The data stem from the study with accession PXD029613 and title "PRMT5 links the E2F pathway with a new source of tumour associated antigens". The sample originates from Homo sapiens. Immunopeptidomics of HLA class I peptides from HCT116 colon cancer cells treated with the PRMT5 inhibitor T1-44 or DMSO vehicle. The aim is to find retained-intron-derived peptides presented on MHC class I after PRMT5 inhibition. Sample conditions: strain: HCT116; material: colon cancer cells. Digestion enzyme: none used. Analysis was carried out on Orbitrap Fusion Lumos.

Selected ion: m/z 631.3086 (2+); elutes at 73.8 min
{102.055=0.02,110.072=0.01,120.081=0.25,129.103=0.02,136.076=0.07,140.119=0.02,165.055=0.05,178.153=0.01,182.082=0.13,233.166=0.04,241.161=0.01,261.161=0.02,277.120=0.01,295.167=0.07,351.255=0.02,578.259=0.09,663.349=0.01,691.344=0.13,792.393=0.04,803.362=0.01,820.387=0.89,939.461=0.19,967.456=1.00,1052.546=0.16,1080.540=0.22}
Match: REYEIEFIY
Estimated confidence: secure, 99%
Next best: none found
Mods: none | Calculated monoisotopic mass: 1260.6027 Da | Bond coverage: 5 of 8 | Protein: Protein O-GlcNAcase (OGA, O60502) | Neutral mass: 1260.603 Da | Order not shown by the fragments: R1-E4
Peak annotations: 102.055 E immonium | 120.081 F immonium | 136.076 Y immonium | 182.082 y(1) | 233.166 internal FI-CO | 261.161 internal FI | 277.120 internal EF | 295.167 y(2) | 578.259 b(4) | 663.349 a(5) | 691.344 b(5) | 792.393 a(6) | 803.362 b(6)-NH3 | 820.387 b(6) | 939.461 a(7) | 967.456 b(7) | 1052.546 a(8) | 1080.540 b(8)